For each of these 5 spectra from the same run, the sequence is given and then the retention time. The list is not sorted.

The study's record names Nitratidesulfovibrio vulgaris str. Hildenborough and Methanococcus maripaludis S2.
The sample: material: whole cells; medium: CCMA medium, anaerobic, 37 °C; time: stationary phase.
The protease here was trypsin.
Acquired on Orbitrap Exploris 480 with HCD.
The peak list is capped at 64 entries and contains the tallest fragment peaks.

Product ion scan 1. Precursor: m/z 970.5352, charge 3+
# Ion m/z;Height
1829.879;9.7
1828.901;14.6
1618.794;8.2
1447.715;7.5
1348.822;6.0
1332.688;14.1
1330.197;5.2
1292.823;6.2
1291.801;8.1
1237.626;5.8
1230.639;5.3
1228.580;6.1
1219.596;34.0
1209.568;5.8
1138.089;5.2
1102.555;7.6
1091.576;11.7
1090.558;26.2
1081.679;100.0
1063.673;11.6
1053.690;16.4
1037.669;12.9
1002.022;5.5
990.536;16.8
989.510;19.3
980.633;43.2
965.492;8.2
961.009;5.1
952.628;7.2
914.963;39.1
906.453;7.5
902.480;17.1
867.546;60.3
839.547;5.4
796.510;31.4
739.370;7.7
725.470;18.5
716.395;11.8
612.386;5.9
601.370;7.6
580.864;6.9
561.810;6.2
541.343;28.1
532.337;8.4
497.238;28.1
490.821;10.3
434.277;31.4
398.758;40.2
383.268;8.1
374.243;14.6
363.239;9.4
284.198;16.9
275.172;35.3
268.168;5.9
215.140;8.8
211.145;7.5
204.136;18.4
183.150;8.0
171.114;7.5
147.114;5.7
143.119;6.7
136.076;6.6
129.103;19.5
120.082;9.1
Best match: RVVVTGLAALTPLGNDIETSWDNLVAGK
Confidence in the match: secure, 99%
Assignments:
b11	1081.68
b9	867.55
b10	980.63
b8 2+	398.76
y17 2+	914.96
y3	275.17
y11	1219.60
b9 2+	434.28
b8	796.51
b11 2+	541.34
int PLGND	497.24
y10	1090.56
y1-H2O	129.10
y9	989.51
b7	725.47
y2	204.14
y8	902.48
int LVA	284.20
a11	1053.69
y4	374.24
y12	1332.69
y7	716.40
b11-H2O	1063.67
b10 2+	490.82
b7 2+	363.24
b2-NH3 2+	120.08
int LT	215.14
b11-H2O 2+	532.34
y18 2+	965.49
int PL-CO	183.15
y6	601.37
int GL	171.11
int PL	211.15
y17-NH3 2+	906.45
y13	1447.72
b12-H2O 2+	580.86
int GL-CO	143.12
int PLG	268.17
b6	612.39
y1	147.11
a9	839.55
Eluted at 52.8 min

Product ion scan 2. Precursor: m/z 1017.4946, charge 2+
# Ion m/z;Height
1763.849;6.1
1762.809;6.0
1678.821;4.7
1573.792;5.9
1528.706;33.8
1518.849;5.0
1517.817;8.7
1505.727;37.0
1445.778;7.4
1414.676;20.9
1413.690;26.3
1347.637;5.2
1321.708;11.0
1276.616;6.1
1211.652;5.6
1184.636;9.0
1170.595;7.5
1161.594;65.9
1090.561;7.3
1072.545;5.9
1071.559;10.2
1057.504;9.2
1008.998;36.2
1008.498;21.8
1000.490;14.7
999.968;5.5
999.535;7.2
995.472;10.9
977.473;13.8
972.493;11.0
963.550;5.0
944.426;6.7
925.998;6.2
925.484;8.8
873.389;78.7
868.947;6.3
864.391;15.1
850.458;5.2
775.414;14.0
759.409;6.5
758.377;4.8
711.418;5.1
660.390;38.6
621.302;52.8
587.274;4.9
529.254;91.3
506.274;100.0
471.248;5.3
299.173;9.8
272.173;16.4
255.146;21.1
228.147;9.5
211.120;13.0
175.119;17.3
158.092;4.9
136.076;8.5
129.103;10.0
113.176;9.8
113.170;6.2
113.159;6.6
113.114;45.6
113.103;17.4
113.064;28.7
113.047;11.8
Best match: ARWDGTADAIIGADDAYPR
Confidence in the match: secure, 99%
Assignments:
y4	506.27
b4	529.25
b8	873.39
y11	1161.59
y5	621.30
y15	1505.73
b15	1528.71
b14	1413.69
y2-NH3	255.15
y1	175.12
y2	272.17
y8	864.39
y9	977.47
b2-NH3	211.12
b2	228.15
b10	1057.50
immonium Y	136.08
b11	1170.60
y10	1090.56
b9	944.43
y12	1276.62
b17	1762.81
y10-H2O	1072.55
y1-NH3	158.09
Eluted at 29.3 min

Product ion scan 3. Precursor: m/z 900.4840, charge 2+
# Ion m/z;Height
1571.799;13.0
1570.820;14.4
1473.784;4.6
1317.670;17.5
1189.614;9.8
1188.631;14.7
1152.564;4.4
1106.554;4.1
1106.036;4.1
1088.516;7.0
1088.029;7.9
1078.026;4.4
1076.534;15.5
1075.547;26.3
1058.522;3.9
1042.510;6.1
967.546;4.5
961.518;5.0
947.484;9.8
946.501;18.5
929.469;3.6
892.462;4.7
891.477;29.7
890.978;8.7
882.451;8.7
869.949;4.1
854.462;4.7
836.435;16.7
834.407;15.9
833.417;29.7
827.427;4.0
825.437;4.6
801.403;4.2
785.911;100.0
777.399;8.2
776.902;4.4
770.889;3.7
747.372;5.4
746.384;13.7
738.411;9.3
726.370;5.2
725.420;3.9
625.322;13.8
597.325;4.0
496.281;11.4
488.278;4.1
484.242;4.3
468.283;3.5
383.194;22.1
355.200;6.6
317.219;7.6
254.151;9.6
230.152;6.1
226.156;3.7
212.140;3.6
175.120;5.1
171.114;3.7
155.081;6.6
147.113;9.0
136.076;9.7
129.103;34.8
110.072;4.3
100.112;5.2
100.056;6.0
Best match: KTPGVEIEISGGGSGNGIK
Confidence in the match: secure, 99%
Assignments:
y17 2+	785.91
y1-H2O	129.10
y10	833.42
p-H2O 2+	891.48
y12	1075.55
int PGVE	383.19
y11	946.50
y14	1317.67
y18 2+	836.44
y13	1188.63
y17	1570.82
int PGVEIE	625.32
y9	746.38
int PGVEI	496.28
int PGV	254.15
y1	147.11
y17-NH3 2+	777.40
y3	317.22
int TPGV	355.20
int PG	155.08
b2	230.15
b8	854.46
y16	1473.78
b9	967.55
y17-H2O 2+	776.90
y5	488.28
b18 2+	827.43
b7	725.42
y12-NH3	1058.52
b17 2+	770.89
int GI	171.11
y11-NH3	929.47
b2-H2O	212.14
Eluted at 23.8 min

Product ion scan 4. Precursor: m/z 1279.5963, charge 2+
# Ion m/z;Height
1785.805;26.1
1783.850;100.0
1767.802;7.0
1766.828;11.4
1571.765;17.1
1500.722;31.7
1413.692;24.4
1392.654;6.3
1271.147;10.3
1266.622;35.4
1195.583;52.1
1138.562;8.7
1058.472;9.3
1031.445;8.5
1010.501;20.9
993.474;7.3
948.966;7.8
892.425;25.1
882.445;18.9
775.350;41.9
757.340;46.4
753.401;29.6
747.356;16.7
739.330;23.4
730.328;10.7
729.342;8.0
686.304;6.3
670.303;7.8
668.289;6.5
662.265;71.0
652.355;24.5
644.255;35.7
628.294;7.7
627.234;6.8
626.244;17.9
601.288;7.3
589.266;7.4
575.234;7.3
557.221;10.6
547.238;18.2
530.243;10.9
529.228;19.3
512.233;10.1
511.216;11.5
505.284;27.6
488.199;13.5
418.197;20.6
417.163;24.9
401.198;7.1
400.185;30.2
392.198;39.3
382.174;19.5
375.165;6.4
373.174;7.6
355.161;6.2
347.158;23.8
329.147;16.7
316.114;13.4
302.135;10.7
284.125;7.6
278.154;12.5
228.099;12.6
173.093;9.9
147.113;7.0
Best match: SSATAEDLPDASFAGQQETFLNMK
Confidence in the match: secure, 99%
Assignments:
y16	1783.85
b7	662.27
y10	1195.58
b8-H2O	757.34
b8	775.35
y3	392.20
b7-H2O	644.26
y11	1266.62
y13	1500.72
b5-H2O	400.19
y6	753.40
y4	505.28
y16 2+	892.43
int TAED	417.16
y5	652.36
y12	1413.69
b4	347.16
y8	1010.50
b5	418.20
b6-H2O	529.23
y7	882.45
b6	547.24
y14	1571.77
b4-H2O	329.15
a8	747.36
int AED	316.11
b3-H2O	228.10
y2	278.15
y16-NH3	1766.83
int TAE	302.14
int AT	173.09
b11	1058.47
y9	1138.56
y17 2+	948.97
int PDA	284.13
int ATAE	373.17
int PDASFA	589.27
y8-NH3	993.47
y1	147.11
Eluted at 35.6 min

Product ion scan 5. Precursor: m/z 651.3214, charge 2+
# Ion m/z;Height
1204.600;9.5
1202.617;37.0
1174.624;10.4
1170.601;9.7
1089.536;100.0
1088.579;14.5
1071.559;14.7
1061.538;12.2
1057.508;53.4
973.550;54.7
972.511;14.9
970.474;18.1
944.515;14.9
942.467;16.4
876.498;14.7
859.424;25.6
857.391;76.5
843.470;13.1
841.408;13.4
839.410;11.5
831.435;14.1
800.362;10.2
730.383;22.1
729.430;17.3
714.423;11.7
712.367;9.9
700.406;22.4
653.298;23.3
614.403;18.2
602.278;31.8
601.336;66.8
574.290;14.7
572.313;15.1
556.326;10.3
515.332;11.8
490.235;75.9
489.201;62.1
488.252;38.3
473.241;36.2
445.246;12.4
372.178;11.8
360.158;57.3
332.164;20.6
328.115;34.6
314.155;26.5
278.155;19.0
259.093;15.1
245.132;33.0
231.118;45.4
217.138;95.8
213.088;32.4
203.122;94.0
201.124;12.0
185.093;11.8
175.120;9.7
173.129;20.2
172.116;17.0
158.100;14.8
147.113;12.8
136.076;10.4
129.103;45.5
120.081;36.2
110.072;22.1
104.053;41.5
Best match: MLSIGFYPDMK
Confidence in the match: secure, 99%
Assignments:
a2	217.14
y7	857.39
y4	490.24
y9	1057.51
y1-H2O	129.10
immonium M	104.05
immonium F	120.08
b2	245.13
b3-H2O	314.16
y5	653.30
b3	332.16
y2	278.16
y8	970.47
y1	147.11
b4	445.25
immonium Y	136.08
y6	800.36
y10	1170.60
Eluted at 35.9 min